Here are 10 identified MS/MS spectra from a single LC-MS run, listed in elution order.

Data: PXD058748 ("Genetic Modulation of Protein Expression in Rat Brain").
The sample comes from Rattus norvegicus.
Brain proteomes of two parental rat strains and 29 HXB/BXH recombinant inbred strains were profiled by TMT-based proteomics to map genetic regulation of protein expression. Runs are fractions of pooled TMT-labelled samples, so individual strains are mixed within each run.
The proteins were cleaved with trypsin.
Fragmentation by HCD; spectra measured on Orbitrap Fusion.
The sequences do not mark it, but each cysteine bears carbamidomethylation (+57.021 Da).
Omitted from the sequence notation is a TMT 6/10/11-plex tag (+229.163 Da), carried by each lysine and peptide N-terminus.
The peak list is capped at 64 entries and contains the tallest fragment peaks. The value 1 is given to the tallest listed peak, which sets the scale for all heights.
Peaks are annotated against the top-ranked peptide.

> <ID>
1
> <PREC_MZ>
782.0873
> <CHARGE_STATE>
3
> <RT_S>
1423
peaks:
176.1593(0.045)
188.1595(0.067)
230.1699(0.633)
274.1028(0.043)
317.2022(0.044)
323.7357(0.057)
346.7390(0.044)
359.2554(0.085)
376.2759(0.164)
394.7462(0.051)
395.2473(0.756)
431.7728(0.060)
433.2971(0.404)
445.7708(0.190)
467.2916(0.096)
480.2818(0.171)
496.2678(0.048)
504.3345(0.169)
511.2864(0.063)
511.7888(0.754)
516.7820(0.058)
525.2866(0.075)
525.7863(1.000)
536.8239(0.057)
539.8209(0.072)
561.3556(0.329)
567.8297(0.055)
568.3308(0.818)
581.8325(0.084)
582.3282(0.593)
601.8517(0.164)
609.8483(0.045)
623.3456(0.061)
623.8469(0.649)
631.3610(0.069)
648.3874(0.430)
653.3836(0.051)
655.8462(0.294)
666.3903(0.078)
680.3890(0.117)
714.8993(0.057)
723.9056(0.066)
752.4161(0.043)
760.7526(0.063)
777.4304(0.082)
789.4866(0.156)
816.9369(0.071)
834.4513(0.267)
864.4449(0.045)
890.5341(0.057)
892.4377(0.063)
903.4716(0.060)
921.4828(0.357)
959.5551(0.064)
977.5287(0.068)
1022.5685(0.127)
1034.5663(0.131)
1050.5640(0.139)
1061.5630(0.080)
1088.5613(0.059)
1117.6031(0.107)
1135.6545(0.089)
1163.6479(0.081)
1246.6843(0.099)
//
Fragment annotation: cleaved tag (230.1699) | internal SGE (274.1028) | b1 (317.2022) | y1 (376.2759) | b3²⁺ (395.2473) | y2 (433.2971) | b4²⁺ (445.7708) | y3 (504.3345) | b5-H2O²⁺ (516.7820) | b5²⁺ (525.7863) | y4 (561.3556) | b6²⁺ (582.3282) | y5-NH3 (631.3610) | y5 (648.3874) | b7²⁺ (655.8462) | precursor-CH4SO³⁺ (760.7526) | y6 (777.4304) | b3 (789.4866) | y7 (834.4513) | b4 (890.5341) | y8-H2O (903.4716) | y8 (921.4828) | a5 (1022.5685) | y9 (1034.5663) | b5 (1050.5640) | y10-CH4SO (1117.6031) | a6 (1135.6545) | b6 (1163.6479) | b7-CH4SO (1246.6843)
Putative peptide: SKDTCIM[+15.9949]ISGESGAGK
Confidence: secure, 99%
Theoretical neutral mass: 2343.2383 Da | Protein match: Unconventional myosin-Id (Myo1d, Q63357) | Residues: 93-108 | Taxon: Rattus norvegicus | Precursor neutral mass: 2343.240 Da

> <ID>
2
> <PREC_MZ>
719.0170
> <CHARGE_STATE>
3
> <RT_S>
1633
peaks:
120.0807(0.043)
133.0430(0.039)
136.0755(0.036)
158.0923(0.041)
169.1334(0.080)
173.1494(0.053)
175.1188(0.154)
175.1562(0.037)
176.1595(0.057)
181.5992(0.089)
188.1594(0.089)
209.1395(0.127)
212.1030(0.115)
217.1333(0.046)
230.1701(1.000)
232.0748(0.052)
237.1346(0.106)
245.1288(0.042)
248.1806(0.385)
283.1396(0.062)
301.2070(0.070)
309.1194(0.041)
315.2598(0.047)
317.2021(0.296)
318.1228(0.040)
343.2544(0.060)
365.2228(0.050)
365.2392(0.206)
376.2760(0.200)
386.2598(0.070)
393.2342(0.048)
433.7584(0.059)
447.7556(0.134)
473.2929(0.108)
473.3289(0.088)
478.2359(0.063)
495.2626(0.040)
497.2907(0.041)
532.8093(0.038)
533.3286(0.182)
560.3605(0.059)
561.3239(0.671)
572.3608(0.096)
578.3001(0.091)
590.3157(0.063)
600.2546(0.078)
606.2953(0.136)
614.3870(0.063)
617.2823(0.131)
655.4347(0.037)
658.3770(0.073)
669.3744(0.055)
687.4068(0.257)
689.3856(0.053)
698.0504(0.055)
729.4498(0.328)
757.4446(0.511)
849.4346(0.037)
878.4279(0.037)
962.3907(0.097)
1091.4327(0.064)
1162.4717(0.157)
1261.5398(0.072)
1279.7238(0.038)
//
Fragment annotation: imm(F) (120.0807) | imm(C(cam)) (133.0430) | y1-NH3 (158.0923) | y1 (175.1188) | cleaved tag (230.1701) | internal PNA (283.1396) | b1 (317.2021) | y2-NH3 (318.1228) | a2 (386.2598) | b6²⁺ (447.7556) | b7²⁺ (497.2907) | b8²⁺ (532.8093) | a3 (533.3286) | b3 (561.3239) | y5-NH3 (600.2546) | y5 (617.2823) | b4 (658.3770) | a5 (729.4498) | b5 (757.4446) | y8 (962.3907) | y9 (1091.4327) | y10 (1162.4717) | y11 (1261.5398)
Putative peptide: SPFPVHVAEACNPNACR
Confidence: secure, 99%
Theoretical neutral mass: 2154.0302 Da | Protein match: Filamin-C (Flnc, D3ZHA0) | Residues: 463-479 | Taxon: Rattus norvegicus | Precursor neutral mass: 2154.029 Da

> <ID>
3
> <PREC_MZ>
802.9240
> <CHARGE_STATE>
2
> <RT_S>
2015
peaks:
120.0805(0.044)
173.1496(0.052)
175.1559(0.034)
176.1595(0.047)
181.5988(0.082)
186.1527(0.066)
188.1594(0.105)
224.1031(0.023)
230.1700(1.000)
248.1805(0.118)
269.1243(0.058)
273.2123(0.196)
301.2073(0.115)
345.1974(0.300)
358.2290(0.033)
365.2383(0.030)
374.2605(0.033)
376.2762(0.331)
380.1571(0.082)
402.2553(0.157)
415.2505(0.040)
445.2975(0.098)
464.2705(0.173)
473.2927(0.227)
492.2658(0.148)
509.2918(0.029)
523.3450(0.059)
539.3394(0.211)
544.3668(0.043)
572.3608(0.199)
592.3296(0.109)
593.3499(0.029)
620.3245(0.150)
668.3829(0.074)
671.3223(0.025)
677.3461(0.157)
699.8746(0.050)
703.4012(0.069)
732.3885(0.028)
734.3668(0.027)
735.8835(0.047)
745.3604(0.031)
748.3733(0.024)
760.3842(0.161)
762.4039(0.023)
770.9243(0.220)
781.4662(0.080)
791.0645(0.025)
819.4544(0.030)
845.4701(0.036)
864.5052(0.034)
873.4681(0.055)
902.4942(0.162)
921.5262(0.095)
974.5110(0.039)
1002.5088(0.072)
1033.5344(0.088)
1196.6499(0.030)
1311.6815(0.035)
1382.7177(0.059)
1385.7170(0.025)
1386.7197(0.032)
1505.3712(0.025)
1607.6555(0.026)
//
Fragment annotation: imm(F) (120.0805) | cleaved tag (230.1700) | b1 (345.1974) | y1 (376.2762) | a2 (464.2705) | b2 (492.2658) | y2 (539.3394) | a3 (592.3296) | b3 (620.3245) | y3 (668.3829) | b4 (677.3461) | b5-CH4SO (760.3842) | precursor-CH4SO²⁺ (770.9243) | y4 (781.4662) | y5-CH4SO (864.5052) | b6-CH4SO (873.4681) | y6-CH4SO (921.5262) | b7-CH4SO (1002.5088) | y8-CH4SO (1196.6499)
Putative peptide: DFQGM[+15.9949]LEYK
Confidence: secure, 99%
Theoretical neutral mass: 1603.8322 Da | Protein match: Unconventional myosin-Va (Myo5a, Q9QYF3) | Residues: 1445-1453 | Taxon: Rattus norvegicus | Precursor neutral mass: 1603.833 Da

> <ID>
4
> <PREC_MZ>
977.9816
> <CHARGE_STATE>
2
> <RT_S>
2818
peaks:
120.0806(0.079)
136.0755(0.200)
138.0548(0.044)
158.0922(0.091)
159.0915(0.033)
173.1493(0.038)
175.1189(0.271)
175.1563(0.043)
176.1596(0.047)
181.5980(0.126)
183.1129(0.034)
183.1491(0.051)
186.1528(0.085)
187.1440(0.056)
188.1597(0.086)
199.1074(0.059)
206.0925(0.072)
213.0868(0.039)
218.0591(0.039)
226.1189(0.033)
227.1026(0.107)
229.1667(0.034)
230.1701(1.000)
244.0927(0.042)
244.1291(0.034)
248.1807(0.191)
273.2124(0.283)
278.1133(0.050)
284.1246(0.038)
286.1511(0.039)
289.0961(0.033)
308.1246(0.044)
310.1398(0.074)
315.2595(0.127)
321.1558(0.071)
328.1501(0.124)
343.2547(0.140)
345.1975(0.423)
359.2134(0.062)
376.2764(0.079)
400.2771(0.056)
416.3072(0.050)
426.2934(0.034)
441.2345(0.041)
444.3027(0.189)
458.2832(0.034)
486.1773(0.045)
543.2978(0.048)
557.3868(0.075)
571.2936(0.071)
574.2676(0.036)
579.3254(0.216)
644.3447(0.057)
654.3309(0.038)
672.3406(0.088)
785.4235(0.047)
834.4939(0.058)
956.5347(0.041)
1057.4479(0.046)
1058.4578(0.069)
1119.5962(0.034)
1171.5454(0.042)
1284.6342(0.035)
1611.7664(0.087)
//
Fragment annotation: imm(Y) (136.0755) | y1-NH3 (158.0922) | y1 (175.1189) | cleaved tag (230.1701) | y2-NH3 (286.1511) | internal GYS (308.1246) | internal PET-H2O (310.1398) | internal PET (328.1501) | b1 (345.1975) | internal PETL (441.2345) | a3 (543.2978) | b3 (571.2936) | a4 (644.3447) | b4-H2O (654.3309) | b4 (672.3406) | b5 (785.4235) | y9 (1057.4479)
Putative peptide: DPETLLGYSMVGCQR
Confidence: probable, 90%
Theoretical neutral mass: 1953.9491 Da | Protein match: Fatty acid synthase (Fasn, P12785) | Residues: 123-137 | Taxon: Rattus norvegicus | Precursor neutral mass: 1953.949 Da

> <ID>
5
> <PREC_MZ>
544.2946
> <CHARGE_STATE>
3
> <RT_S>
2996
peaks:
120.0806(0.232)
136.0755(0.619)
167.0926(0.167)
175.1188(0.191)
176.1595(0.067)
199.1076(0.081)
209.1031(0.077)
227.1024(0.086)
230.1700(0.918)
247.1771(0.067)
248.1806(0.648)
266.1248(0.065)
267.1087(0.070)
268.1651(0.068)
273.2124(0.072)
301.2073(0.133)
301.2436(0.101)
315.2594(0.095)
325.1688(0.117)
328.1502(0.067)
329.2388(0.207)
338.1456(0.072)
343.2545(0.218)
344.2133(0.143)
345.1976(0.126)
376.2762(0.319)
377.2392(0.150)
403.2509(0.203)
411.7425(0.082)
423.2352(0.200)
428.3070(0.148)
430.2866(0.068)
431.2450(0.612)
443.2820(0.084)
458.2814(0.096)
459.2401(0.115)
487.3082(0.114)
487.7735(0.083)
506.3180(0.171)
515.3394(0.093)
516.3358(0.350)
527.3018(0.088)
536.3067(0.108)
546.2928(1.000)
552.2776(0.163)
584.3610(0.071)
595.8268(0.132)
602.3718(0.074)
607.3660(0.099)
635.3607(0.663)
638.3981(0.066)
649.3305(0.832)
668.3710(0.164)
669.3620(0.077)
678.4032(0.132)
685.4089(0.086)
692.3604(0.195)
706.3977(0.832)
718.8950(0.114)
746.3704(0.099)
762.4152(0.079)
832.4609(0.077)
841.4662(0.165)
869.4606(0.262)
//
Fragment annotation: imm(F) (120.0806) | imm(Y) (136.0755) | y1 (175.1188) | cleaved tag (230.1700) | a1 (315.2594) | y5²⁺ (325.1688) | internal PET (328.1502) | b1 (343.2545) | y3 (423.2352) | b2 (506.3180) | y4 (552.2776) | a3 (607.3660) | b3 (635.3607) | y5 (649.3305) | a4 (678.4032) | b4 (706.3977) | y6 (762.4152) | a5 (841.4662) | b5 (869.4606)
Putative peptide: LYEAYLPETFR
Confidence: secure, 99%
Theoretical neutral mass: 1629.8605 Da | Protein match: Small ArfGAP2 (Smap2, A0A8J8XM71) | Residues: 92-102 | Taxon: Rattus norvegicus | Precursor neutral mass: 1629.862 Da

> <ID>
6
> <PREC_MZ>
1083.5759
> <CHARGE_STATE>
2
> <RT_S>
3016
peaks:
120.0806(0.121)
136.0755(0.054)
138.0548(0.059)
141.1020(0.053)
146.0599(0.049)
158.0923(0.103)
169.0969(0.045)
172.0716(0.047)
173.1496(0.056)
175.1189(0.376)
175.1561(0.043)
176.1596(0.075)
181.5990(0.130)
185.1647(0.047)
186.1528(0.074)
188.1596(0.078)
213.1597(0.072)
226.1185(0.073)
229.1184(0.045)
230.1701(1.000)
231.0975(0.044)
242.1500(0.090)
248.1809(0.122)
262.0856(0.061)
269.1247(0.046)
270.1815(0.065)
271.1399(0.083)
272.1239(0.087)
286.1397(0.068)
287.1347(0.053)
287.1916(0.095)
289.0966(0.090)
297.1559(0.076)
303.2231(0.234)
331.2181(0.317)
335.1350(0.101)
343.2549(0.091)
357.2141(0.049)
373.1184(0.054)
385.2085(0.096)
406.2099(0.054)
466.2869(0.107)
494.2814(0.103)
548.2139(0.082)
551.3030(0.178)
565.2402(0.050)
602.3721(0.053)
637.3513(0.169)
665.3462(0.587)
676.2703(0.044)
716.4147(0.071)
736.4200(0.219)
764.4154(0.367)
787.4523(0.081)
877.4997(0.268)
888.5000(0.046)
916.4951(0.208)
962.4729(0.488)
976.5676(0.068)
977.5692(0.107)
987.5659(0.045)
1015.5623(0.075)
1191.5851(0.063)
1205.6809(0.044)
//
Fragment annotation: imm(Y) (136.0755) | y1-NH3 (158.0923) | internal GN (172.0716) | y1 (175.1189) | internal VL-CO (185.1647) | internal VL (213.1597) | internal LD (229.1184) | cleaved tag (230.1701) | internal TE (231.0975) | internal IQ (242.1500) | internal CT (262.0856) | internal GVI (270.1815) | internal GNV (271.1399) | internal DGV (272.1239) | internal LDG (286.1397) | y2-NH3 (287.1347) | internal QC (289.0966) | a1 (303.2231) | b1 (331.2181) | internal YGN (335.1350) | internal VLDG (385.2085) | a2 (466.2869) | b2 (494.2814) | y4-NH3 (548.2139) | b3 (551.3030) | y4 (565.2402) | a4 (637.3513) | b4 (665.3462) | y5-NH3 (676.2703) | a5 (736.4200) | b5 (764.4154) | b6 (877.4997) | y8 (962.4729) | b7 (976.5676)
Putative peptide: TYGNVLVLDGVIQCTER
Confidence: secure, 99%
Theoretical neutral mass: 2165.1353 Da | Precursor neutral mass: 2165.137 Da

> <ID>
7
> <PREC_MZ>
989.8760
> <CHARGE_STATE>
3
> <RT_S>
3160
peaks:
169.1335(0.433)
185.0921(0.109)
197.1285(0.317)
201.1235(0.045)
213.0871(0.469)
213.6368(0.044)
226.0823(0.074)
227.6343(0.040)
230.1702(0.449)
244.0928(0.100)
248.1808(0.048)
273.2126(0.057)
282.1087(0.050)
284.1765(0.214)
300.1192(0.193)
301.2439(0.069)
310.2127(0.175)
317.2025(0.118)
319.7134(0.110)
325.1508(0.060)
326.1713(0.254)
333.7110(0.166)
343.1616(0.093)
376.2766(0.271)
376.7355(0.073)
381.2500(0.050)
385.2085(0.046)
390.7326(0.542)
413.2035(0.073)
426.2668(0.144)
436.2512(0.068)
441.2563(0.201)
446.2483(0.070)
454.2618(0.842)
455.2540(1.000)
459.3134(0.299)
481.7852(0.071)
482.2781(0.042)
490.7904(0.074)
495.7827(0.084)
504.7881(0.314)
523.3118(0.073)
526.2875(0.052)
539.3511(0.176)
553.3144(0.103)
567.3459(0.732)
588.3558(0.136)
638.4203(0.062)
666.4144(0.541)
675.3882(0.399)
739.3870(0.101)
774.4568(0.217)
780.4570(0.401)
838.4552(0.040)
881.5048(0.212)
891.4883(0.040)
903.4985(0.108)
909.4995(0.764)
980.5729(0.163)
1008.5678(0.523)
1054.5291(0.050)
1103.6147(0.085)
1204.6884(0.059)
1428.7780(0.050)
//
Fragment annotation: internal VP-CO (169.1335) | internal SP (185.0921) | internal VP (197.1285) | internal LS (201.1235) | internal PD (213.0871) | internal NE-H2O (226.0823) | b2²⁺ (227.6343) | cleaved tag (230.1702) | internal NE (244.0928) | internal SPD-H2O (282.1087) | b3²⁺ (284.1765) | internal SPD (300.1192) | internal PVL (310.2127) | b1 (317.2025) | internal VNE-H2O (325.1508) | internal EVP (326.1713) | b4²⁺ (333.7110) | internal VNE (343.1616) | y1 (376.2766) | internal PVLA (381.2500) | b5²⁺ (390.7326) | internal SPDL (413.2035) | a2 (426.2668) | b2-H2O (436.2512) | b6-H2O²⁺ (446.2483) | b2 (454.2618) | b6²⁺ (455.2540) | y2-CH4SO (459.3134) | b7-H2O²⁺ (495.7827) | b7²⁺ (504.7881) | y2 (523.3118) | internal PDLLS (526.2875) | a3 (539.3511) | b8²⁺ (553.3144) | b3 (567.3459) | y3-CH4SO (588.3558) | a4 (638.4203) | b4 (666.4144) | y4-CH4SO (675.3882) | y4 (739.3870) | y5-CH4SO (774.4568) | b5 (780.4570) | y5 (838.4552) | a6 (881.5048) | b6-H2O (891.4883) | y6-CH4SO (903.4985) | b6 (909.4995) | a7 (980.5729) | b7 (1008.5678) | y7 (1054.5291) | y8-CH4SO (1103.6147) | b9 (1204.6884) | y11-CH4SO (1428.7780)
Putative peptide: SHLVNEVPVLASPDLLSEVSEM[+15.9949]K
Confidence: secure, 99%
Theoretical neutral mass: 2966.6040 Da | Precursor neutral mass: 2966.606 Da

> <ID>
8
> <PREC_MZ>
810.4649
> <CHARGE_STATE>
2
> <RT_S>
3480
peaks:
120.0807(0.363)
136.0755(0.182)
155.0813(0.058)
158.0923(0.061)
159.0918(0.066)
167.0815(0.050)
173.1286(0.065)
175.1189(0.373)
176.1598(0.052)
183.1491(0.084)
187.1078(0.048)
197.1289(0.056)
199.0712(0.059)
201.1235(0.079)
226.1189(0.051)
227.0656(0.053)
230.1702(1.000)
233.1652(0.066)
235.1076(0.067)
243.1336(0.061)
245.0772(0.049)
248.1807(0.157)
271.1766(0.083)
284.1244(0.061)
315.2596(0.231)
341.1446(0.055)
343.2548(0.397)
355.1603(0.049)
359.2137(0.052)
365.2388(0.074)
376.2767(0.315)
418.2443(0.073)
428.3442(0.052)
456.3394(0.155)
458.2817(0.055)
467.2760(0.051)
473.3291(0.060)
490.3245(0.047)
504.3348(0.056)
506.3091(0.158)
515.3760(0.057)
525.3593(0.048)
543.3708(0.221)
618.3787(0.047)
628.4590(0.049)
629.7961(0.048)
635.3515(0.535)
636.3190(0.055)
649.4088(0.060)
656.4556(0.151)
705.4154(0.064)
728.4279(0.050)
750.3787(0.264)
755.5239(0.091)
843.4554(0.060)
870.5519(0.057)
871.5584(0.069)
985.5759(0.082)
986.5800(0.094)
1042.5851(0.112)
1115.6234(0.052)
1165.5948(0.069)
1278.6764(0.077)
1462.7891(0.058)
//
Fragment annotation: imm(F) (120.0807) | y1-NH3 (158.0923) | internal LS-CO (173.1286) | y1 (175.1189) | internal LS (201.1235) | internal DE-H2O (227.0656) | cleaved tag (230.1702) | internal DE (245.0772) | y2-NH3 (271.1766) | a1 (315.2596) | b1 (343.2548) | y3-NH3 (418.2443) | a2 (428.3442) | b2 (456.3394) | y4 (506.3091) | a3 (515.3760) | b3-H2O (525.3593) | b3 (543.3708) | a4 (628.4590) | y5 (635.3515) | b4 (656.4556) | y6 (750.3787) | b5 (755.5239) | b6 (870.5519) | b7 (985.5759) | b7 13C (986.5800)
Putative peptide: LLSLVDDEAFIR
Confidence: secure, 99%
Theoretical neutral mass: 1618.9133 Da | Protein match: Glycogen phosphorylase, brain form (Pygb, P53534) | Residues: 522-533 | Taxon: Rattus norvegicus | Precursor neutral mass: 1618.915 Da

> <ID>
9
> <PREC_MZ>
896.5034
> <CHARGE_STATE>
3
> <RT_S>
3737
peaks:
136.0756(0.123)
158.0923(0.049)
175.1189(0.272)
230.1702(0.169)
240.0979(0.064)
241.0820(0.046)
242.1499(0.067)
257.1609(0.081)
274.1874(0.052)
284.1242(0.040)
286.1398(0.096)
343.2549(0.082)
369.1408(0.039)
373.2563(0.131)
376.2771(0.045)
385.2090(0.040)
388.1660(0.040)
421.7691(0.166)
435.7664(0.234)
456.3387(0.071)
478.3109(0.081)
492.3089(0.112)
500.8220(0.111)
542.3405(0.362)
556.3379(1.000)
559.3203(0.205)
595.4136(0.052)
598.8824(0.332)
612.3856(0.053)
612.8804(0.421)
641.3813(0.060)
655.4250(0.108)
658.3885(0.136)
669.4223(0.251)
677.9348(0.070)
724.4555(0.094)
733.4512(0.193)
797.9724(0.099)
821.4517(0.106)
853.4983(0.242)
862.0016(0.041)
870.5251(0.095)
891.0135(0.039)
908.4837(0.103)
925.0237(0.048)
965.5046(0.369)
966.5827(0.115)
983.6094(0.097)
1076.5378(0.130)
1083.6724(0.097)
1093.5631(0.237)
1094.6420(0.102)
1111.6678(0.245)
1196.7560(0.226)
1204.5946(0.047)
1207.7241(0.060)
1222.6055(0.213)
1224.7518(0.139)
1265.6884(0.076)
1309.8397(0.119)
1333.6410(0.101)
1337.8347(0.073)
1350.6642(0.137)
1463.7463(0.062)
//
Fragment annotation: imm(Y) (136.0756) | y1-NH3 (158.0923) | y1 (175.1189) | cleaved tag (230.1702) | internal LQ (242.1499) | y2-NH3 (257.1609) | y2 (274.1874) | internal VGE (286.1398) | b1 (343.2549) | y3 (373.2563) | internal VGEV (385.2090) | b5²⁺ (435.7664) | b2 (456.3387) | b6²⁺ (492.3089) | b7²⁺ (556.3379) | y5 (559.3203) | b3-NH3 (595.4136) | b8²⁺ (612.8804) | y6 (658.3885) | b9²⁺ (669.4223) | b4-NH3 (724.4555) | b10²⁺ (733.4512) | b11²⁺ (797.9724) | y7 (821.4517) | b5-NH3 (853.4983) | b12²⁺ (862.0016) | b5 (870.5251) | y8 (908.4837) | b14-H2O²⁺ (925.0237) | y9 (965.5046) | b6-NH3 (966.5827) | b6 (983.6094) | y10-NH3 (1076.5378) | a7 (1083.6724) | y10 (1093.5631) | b7-NH3 (1094.6420) | b7 (1111.6678) | a8 (1196.7560) | y11-H2O (1204.5946) | b8-NH3 (1207.7241) | y11 (1222.6055) | b8 (1224.7518) | a9 (1309.8397) | y12-NH3 (1333.6410) | b9 (1337.8347) | y12 (1350.6642) | y13 (1463.7463)
Putative peptide: LLREELQLLQEQGSYVGEVVR
Confidence: secure, 99%
Theoretical neutral mass: 2686.4857 Da | Protein match: 26S proteasome regulatory subunit 8 (Psmc5, P62198) | Residues: 58-78 | Taxon: Rattus norvegicus | Precursor neutral mass: 2686.488 Da

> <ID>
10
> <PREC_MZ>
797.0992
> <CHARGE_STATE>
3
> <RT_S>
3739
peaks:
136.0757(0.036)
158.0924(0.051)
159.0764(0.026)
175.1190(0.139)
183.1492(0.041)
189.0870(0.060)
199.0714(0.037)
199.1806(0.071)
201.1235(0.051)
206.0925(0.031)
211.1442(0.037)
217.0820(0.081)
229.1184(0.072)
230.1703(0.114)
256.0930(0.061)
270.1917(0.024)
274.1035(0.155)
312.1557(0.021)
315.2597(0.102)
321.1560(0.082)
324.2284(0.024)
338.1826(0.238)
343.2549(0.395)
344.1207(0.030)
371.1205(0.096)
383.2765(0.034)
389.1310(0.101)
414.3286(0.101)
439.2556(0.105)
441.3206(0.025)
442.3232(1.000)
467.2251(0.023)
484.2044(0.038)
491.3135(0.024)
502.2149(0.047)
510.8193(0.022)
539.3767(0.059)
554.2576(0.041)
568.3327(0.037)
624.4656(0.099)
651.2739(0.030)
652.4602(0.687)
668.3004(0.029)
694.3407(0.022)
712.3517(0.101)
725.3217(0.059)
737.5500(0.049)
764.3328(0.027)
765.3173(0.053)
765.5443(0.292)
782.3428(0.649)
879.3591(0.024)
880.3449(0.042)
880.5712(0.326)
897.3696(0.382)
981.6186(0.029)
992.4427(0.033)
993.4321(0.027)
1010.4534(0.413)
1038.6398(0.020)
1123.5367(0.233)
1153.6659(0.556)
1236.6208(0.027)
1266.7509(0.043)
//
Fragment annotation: imm(Y) (136.0757) | y1-NH3 (158.0924) | internal TG (159.0764) | y1 (175.1190) | internal PL-CO (183.1492) | internal DT-CO (189.0870) | internal DT-H2O (199.0714) | internal LD-CO (201.1235) | internal PL (211.1442) | internal DT (217.0820) | internal LD (229.1184) | cleaved tag (230.1703) | internal DTG-H2O (256.0930) | internal DTG (274.1035) | a1 (315.2597) | y2-NH3 (321.1560) | internal PLL (324.2284) | y2 (338.1826) | b1 (343.2549) | internal DGGN (344.1207) | internal DTGD (389.1310) | a2 (414.3286) | internal PLLD (439.2556) | b2 (442.3232) | y3 (467.2251) | b3 (539.3767) | y4 (554.2576) | a4 (624.4656) | y5-NH3 (651.2739) | b4 (652.4602) | y5 (668.3004) | y6 (725.3217) | a5 (737.5500) | y7-H2O (764.3328) | y7-NH3 (765.3173) | b5 (765.5443) | y7 (782.3428) | y8-H2O (879.3591) | y8-NH3 (880.3449) | b6 (880.5712) | y8 (897.3696) | b7 (981.6186) | y9-H2O (992.4427) | y9-NH3 (993.4321) | y9 (1010.4534) | b8 (1038.6398) | y10 (1123.5367) | b9 (1153.6659) | y11 (1236.6208) | b10 (1266.7509)
Putative peptide: LVPLLDTGDIIIDGGNSEYR
Confidence: secure, 99%
Theoretical neutral mass: 2388.2739 Da | Precursor neutral mass: 2388.276 Da